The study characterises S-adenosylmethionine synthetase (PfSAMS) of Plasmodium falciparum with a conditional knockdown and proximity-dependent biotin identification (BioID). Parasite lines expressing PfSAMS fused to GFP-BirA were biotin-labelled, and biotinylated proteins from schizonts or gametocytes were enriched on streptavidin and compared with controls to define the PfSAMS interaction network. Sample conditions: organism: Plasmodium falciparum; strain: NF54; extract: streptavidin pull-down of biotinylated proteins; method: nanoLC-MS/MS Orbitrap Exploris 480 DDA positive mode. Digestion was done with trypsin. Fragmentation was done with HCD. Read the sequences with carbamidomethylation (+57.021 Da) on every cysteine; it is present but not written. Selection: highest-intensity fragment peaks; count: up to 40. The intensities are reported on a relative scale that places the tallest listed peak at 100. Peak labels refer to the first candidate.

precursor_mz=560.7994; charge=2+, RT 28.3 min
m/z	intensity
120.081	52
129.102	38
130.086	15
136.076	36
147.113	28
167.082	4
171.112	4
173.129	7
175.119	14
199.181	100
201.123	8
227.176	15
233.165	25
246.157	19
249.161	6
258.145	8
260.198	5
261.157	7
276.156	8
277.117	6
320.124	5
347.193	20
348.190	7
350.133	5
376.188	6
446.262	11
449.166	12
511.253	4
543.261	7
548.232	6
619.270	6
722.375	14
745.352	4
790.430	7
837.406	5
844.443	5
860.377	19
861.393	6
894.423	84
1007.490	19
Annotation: {"120.08": "F immonium", "129.10": "y1-H2O", "130.09": "y1-NH3", "147.11": "y1", "171.11": "internal-IG", "199.18": "a2", "227.18": "b2", "258.15": "y2-H2O", "276.16": "y2", "277.12": "internal-FE", "320.12": "internal-GDF", "347.19": "y3", "376.19": "internal-FEV", "446.26": "y4", "449.17": "internal-GDFE", "722.38": "y6", "837.41": "y7", "894.42": "y8"}
Interpretation: LIGDFEVAEK (confidence 99%)
Formula: C51H81N11O17
Calculated monoisotopic mass: 1119.5812 Da
Precursor error: +2.7 ppm
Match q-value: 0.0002
Specificity: one end was not made by the enzyme
Residues whose order the peaks leave open: F5-E6